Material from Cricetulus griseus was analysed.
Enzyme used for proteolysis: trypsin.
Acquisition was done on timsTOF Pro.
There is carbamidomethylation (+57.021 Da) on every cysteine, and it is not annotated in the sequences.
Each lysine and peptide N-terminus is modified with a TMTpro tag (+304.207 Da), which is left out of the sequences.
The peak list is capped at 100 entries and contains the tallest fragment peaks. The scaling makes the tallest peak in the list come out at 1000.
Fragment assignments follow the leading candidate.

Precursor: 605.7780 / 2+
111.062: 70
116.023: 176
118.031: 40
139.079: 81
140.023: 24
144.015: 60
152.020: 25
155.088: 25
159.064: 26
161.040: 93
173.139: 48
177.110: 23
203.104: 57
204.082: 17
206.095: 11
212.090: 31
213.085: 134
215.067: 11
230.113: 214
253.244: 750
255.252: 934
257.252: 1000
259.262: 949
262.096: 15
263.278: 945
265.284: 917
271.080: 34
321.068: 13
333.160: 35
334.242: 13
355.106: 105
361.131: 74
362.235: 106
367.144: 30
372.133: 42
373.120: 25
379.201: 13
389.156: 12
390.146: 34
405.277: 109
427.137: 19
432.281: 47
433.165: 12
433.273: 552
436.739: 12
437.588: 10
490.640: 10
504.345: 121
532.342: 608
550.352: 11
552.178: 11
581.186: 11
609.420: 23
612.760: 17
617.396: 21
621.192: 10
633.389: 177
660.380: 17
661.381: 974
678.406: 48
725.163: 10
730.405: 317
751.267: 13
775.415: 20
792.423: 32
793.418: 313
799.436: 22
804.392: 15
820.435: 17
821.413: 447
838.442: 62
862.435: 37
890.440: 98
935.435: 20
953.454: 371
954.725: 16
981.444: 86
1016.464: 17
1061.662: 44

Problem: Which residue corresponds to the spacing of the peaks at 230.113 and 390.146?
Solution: Taking the difference yields 160.033, in agreement with cysteine (C) with carbamidomethylation, residue mass 160.031.

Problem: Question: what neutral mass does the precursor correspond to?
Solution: M = (m/z − 1.00728) × 2 = 1209.541 Da.

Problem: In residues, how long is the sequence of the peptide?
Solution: Its length is 8 residues.

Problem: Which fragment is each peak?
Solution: 230.113 = y2 +PN, 390.146 = y3 +C, 362.235 = b1 +G, 433.273 = b2 +A, 532.342 = b3 +V, 661.381 = b4 +E, 821.413 = b5 +C, 981.444 = b6 +C, 213.085 = y2-NH3, 372.133 = y3-H2O, 373.120 = y3-NH3, 334.242 = a1, 405.277 = a2, 504.345 = a3, 633.389 = a4, 793.418 = a5, 953.454 = a6

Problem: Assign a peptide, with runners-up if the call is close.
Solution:
#1 GAVECCPN (98%)

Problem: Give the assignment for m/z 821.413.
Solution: The identity of the m/z 821.413 peak is b5: the first 5 residues (GAVEC), charge 1+.